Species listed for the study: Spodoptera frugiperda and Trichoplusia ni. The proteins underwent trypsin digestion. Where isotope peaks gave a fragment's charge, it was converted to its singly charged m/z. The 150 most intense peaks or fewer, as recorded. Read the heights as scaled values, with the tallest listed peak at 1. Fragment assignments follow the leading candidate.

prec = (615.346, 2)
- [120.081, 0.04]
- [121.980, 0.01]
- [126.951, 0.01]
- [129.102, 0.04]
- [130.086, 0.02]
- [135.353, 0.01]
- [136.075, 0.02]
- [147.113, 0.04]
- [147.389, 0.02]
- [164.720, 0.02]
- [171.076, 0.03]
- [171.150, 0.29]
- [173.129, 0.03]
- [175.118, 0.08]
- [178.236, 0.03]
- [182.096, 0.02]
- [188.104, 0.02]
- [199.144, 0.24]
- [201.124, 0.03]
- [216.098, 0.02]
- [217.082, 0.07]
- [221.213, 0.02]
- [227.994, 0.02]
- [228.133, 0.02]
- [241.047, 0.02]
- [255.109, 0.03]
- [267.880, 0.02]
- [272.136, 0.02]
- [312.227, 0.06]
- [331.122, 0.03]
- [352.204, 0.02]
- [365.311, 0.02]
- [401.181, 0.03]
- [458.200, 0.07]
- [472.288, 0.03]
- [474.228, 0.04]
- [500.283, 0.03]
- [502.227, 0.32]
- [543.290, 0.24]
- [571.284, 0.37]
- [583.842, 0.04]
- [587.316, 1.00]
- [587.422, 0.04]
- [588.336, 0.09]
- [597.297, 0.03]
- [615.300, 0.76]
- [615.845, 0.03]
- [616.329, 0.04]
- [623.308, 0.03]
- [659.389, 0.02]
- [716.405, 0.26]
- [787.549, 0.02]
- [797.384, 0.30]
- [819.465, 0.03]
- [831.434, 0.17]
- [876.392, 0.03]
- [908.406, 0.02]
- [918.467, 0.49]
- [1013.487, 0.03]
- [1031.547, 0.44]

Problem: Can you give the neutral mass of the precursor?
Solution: Applying (m/z − 1.00728) × 2 yields 1228.677 Da.

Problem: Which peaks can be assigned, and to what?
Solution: y1 +R at 175.118, y5 at 588.336, y6 +A at 659.389, y7 +G at 716.405, y8 +D at 831.434, y9 +S at 918.467, y10 +L at 1031.547, b2 +VV at 199.144, b3 +L at 312.227, a2 at 171.150, int(GAS) at 216.098, int(SDGA) at 331.122

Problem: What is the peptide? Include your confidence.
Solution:
#1 VVLSDGASINVR, 0.99

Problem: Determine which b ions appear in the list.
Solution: b2 and b3.

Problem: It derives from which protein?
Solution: 39S ribosomal protein L55, mitochondrial (LOC113495483, A0A7E5VP50, Trichoplusia ni), residues 45 to 56.

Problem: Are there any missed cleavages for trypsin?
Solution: No missed cleavages.

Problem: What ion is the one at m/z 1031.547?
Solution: Identity of m/z 1031.547: y10 - the last 10 residues (LSDGASINVR), charge 1+.